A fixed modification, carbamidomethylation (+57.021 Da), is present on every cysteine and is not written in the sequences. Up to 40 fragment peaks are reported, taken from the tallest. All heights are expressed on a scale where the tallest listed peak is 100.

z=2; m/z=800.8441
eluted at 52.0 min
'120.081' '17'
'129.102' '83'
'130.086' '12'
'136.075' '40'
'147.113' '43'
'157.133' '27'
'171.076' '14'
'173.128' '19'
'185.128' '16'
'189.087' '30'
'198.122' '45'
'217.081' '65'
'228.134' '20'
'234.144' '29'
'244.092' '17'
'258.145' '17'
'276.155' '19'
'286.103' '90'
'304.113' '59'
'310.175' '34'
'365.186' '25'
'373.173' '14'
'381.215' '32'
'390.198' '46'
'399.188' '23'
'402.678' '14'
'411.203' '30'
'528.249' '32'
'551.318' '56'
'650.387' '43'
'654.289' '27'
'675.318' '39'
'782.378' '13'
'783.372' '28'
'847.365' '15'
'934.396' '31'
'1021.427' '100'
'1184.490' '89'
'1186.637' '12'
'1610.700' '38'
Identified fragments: {"1021.427": "y9", "286.103": "b3-18", "1184.490": "y10", "129.102": "y1-18", "217.081": "b2", "304.113": "b3", "147.113": "y1", "136.075": "immonium Y", "675.318": "y5", "528.249": "y4", "934.396": "y8", "189.087": "a2", "234.144": "y2", "365.186": "y3", "399.188": "b4-18", "120.081": "immonium F", "847.365": "y7", "130.086": "y1-17"}
ID: SESLYSSGDFYMSK
Confidence: secure, 99%
Not ruled out: none found
Modifications: none
Monoisotopic mass: 1599.6763 Da
Precursor error: -1.6 ppm
Backbone bonds with an ion: 11 of 13
Observed mass: 1599.674 Da
Stretches of unproven order: S1-E2, G8-D9

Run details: Organism: Schistosoma mansoni. Sample conditions: material: esophageal fragment of adult worm; time: adult, 45 days after mouse infection. Protease for the digest: trypsin. What were the spectra measured on? Q Exactive HF.